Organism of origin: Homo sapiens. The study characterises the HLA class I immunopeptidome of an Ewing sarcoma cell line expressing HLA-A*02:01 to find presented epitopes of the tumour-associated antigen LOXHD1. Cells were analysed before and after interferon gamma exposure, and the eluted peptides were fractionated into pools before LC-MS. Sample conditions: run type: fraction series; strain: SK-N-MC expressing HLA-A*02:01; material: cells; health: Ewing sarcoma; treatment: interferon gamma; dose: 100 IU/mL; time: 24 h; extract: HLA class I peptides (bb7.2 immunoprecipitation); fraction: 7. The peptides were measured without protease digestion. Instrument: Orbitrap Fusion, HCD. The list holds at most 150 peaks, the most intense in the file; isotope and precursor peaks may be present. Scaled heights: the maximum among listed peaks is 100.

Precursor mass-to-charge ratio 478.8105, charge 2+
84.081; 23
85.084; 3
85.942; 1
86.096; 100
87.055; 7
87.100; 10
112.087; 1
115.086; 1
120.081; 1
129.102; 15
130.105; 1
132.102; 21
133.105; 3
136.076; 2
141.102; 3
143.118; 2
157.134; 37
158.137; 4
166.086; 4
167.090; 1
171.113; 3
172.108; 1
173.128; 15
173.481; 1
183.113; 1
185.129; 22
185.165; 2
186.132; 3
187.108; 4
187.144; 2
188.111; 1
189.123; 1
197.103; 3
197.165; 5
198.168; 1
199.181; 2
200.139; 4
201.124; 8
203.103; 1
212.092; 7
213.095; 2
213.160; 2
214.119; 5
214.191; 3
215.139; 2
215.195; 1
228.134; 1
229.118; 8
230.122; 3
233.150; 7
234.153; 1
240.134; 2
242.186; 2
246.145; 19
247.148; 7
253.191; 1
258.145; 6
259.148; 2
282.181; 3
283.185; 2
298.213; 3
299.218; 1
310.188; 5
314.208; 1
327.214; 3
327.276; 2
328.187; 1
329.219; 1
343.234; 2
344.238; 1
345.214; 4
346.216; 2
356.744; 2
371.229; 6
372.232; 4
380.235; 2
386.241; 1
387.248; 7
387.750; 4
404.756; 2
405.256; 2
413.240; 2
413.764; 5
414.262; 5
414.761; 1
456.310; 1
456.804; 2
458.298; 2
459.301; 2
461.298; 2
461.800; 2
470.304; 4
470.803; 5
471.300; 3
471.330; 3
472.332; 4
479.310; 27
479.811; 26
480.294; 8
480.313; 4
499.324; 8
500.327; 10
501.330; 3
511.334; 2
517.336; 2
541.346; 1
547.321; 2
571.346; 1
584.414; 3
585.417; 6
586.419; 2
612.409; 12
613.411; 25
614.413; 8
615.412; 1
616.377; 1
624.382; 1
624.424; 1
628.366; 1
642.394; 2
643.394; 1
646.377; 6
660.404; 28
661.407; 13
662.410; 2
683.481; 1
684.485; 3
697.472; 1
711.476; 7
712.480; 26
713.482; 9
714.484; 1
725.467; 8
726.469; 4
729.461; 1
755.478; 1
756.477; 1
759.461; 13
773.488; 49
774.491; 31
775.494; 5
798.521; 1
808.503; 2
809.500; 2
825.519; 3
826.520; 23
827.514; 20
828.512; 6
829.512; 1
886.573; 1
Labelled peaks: 132.102 y1, 246.145 y2, 345.214 y3, 458.298 y4, 242.186 b2, 329.219 b3, 386.241 b4, 499.324 b5, 612.409 b6, 711.476 b7, 825.519 b8, 228.134 y2-H2O, 229.118 y2-NH3, 328.187 y3-NH3, 214.191 a2, 471.330 a5, 584.414 a6, 683.481 a7, 240.134 internal-ISG-H2O, 258.145 internal-ISG, 371.229 internal-ISGL, 84.081 imm(K-NH3), 86.096 imm(L/I), 87.055 imm(N), 85.084 imm(K-NH3) M+1, 87.100 imm(L/I) M+1, 133.105 y1 M+1, 230.122 y2-NH3 M+1, 247.148 y2 M+1, 259.148 internal-ISG M+1
Suggested sequence: KISGLIVNI
Confidence in the match: high
PTMs: none
Molecular formula: C44H81N11O12
Matched intensity: 29%
Species: Homo sapiens
Order not shown by the fragments: K1-I2